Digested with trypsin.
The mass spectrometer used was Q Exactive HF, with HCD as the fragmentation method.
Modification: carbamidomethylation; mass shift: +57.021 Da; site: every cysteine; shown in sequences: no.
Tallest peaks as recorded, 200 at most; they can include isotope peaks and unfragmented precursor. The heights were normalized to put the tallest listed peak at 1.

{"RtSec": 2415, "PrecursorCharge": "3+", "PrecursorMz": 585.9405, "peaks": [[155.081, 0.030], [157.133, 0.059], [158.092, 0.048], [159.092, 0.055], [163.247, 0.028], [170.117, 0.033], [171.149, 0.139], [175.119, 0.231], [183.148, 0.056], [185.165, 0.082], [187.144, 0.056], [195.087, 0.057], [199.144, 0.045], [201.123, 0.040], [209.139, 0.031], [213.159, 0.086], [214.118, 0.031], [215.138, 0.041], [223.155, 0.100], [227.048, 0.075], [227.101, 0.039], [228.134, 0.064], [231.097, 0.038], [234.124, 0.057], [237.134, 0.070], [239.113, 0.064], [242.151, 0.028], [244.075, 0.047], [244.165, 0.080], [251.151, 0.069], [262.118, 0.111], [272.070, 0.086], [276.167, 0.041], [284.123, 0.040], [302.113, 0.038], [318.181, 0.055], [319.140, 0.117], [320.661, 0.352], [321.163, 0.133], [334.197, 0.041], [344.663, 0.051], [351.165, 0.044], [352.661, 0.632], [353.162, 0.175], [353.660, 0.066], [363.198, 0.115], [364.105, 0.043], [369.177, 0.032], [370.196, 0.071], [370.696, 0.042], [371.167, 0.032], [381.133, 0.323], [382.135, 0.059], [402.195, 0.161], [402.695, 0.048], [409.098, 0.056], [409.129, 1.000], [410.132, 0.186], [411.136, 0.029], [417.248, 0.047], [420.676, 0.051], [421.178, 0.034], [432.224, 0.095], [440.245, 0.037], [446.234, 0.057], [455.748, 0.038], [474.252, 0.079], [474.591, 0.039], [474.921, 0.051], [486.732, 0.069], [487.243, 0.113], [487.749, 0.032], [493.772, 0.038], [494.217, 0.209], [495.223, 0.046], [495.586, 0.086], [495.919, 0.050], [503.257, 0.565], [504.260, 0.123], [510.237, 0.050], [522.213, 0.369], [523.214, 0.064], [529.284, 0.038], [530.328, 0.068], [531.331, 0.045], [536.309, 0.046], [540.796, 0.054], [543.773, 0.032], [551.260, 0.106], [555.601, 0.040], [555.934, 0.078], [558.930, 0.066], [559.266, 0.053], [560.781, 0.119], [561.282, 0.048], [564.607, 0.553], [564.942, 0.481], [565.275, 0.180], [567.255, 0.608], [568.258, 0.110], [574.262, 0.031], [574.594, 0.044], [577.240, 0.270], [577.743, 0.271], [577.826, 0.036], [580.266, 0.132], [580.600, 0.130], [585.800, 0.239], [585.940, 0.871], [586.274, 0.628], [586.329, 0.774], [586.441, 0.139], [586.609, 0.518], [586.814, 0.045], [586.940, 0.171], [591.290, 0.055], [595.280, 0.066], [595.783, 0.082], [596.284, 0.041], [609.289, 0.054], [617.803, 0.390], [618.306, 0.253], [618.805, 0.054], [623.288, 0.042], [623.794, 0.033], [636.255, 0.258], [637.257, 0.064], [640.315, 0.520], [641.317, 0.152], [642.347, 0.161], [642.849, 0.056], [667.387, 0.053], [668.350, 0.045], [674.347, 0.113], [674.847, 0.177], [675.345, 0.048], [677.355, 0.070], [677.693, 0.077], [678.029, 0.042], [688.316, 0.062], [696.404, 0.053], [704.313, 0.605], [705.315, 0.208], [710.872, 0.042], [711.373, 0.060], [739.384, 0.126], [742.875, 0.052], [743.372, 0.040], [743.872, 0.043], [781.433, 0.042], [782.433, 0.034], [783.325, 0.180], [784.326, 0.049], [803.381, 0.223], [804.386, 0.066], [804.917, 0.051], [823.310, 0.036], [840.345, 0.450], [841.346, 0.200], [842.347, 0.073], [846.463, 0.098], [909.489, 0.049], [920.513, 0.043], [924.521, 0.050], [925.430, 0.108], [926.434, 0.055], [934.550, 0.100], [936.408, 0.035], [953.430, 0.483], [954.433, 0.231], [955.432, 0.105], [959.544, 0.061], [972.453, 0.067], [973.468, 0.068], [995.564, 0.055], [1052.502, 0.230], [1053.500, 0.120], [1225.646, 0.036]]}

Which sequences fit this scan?
  CQ(-17.03)HINFGLVHGM(+15.99)STR	0.90

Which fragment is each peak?
158.092: y1-NH3, 175.119: y1, 185.165: int. LV-CO, 195.087: int. HG, 209.139: int. VH-CO, 213.159: int. LV, 223.155: int. HI-CO, 228.134: int. IN, 234.124: int. NF-CO, 237.134: int. VH, 244.075: a2, 251.151: int. HI, 262.118: int. NF, 272.070: b2, 276.167: y2, 318.181: int. FGL, 319.140: int. NFG, 320.661: y6-CH4SO²⁺, 321.163: y6-CH4SO²⁺ 13C, 352.661: y6²⁺, 353.162: y6²⁺ 13C, 353.660: y6²⁺ 13C2, 363.198: y3, 370.196: y7-CH4SO²⁺, 370.696: y7-CH4SO²⁺ 13C, 381.133: a3, 382.135: a3 13C, 402.195: y7²⁺, 402.695: y7²⁺ 13C, 409.129: b3, 410.132: b3 13C, 411.136: b3 13C2, 417.248: int. FGLV, 420.676: b7²⁺, 421.178: b7²⁺ 13C, 432.224: int. INFG, 446.234: y4-CH4SO, 487.243: y9²⁺, 487.749: y9²⁺ 13C, 494.217: a4, 495.223: a4 13C, 495.586: y13³⁺, 495.919: y13³⁺ 13C, 503.257: y5-CH4SO, 504.260: y5-CH4SO 13C, 510.237: y4, 522.213: b4, 523.214: b4 13C, 560.781: y10²⁺, 561.282: y10²⁺ 13C, 564.607: prec-CH4SO³⁺, 564.942: prec-CH4SO³⁺ 13C, 565.275: prec-CH4SO³⁺ 13C2, 567.255: y5, 568.258: y5 13C, 580.266: prec-NH3³⁺, 580.600: prec-NH3³⁺ 13C, 585.800: y11-CH4SO²⁺, 585.940: prec³⁺, 586.274: prec³⁺ 13C, 586.609: prec³⁺ 13C2, 586.940: prec³⁺ 13C3, 595.280: b10²⁺, 595.783: b10²⁺ 13C, 596.284: b10²⁺ 13C2, 609.289: y11-NH3²⁺, 617.803: y11²⁺, 618.306: y11²⁺ 13C, 618.805: y11²⁺ 13C2, 636.255: b5, 637.257: b5 13C, 640.315: y6-CH4SO, 641.317: y6-CH4SO 13C, 642.347: y12-CH4SO²⁺, 642.849: y12-CH4SO²⁺ 13C, 674.347: y12²⁺, 674.847: y12²⁺ 13C, 675.345: y12²⁺ 13C2, 704.313: y6, 705.315: y6 13C, 710.872: y13-CH4SO²⁺, 711.373: y13-CH4SO²⁺ 13C, 739.384: y7-CH4SO, 742.875: y13²⁺, 743.372: y13²⁺ 13C, 743.872: y13²⁺ 13C2, 783.325: b6, 784.326: b6 13C, 803.381: y7, 804.386: y7 13C, 840.345: b7, 841.346: b7 13C, 842.347: b7 13C2, 909.489: y9-CH4SO, 925.430: a8, 926.434: a8 13C, 936.408: b8-NH3, 953.430: b8, 954.433: b8 13C, 955.432: b8 13C2, 1052.502: b9, 1053.500: b9 13C